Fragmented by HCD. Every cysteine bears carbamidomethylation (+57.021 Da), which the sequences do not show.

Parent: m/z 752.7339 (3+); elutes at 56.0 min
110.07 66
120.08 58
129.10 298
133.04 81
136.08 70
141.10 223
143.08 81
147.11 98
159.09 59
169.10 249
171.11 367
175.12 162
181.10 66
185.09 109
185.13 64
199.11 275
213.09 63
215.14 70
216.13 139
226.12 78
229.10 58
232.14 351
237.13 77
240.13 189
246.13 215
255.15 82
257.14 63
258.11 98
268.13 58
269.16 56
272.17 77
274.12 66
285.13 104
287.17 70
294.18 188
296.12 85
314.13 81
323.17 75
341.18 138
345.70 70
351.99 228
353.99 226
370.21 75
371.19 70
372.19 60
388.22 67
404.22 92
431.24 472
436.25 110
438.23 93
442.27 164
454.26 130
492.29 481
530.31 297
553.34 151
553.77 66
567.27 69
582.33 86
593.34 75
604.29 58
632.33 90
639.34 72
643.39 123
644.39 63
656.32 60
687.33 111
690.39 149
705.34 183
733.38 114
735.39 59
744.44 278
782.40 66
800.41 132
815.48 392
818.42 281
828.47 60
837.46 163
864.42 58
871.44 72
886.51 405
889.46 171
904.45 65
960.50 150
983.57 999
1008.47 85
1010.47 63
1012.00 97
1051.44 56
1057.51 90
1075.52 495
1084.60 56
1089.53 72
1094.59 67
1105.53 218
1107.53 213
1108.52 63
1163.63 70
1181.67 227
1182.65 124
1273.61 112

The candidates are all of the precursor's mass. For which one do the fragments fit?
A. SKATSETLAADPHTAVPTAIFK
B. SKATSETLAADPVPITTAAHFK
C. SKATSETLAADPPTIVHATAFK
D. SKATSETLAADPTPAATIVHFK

Selected: D, SKATSETLAADPTPAATIVHFK. Ion matches (b and y): 13 for A, 14 for B, 15 for C and 21 for D.

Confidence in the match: very high
Ions assigned: 147.11: y1, 294.18: y2, 431.24: y3, 530.31: y4, 643.39: y5, 744.44: y6, 815.48: y7, 886.51: y8, 983.57: y9, 492.29: y9++, 1084.60: y10, 1181.67: y11, 216.13: b2, 287.17: b3, 388.22: b4, 604.29: b6, 705.34: b7, 818.42: b8, 889.46: b9, 960.50: b10, 1075.52: b11, 129.10: y1-H2O, 582.33: y11-H2O++, 199.11: b2-NH3, 269.16: b3-H2O, 370.21: b4-H2O, 371.19: b4-NH3, 687.33: b7-H2O, 800.41: b8-H2O, 871.44: b9-H2O, 1057.51: b11-H2O, 141.10: int PA-CO, 143.08: int AA, 169.10: int PA, 185.09: int DP-CO, 185.13: int LA, 213.09: int DP, 215.14: int TL, 237.13: int VH, 240.13: int PAA, 257.14: int HF-CO, 258.11: int AAD, 285.13: int HF, 296.12: int DPT-H2O, 314.13: int DPT, 341.18: int TPAA, 438.23: int PTPAA, 454.26: int PAATI, 553.34: int PAATIV, 110.07: H immonium, 120.08: F immonium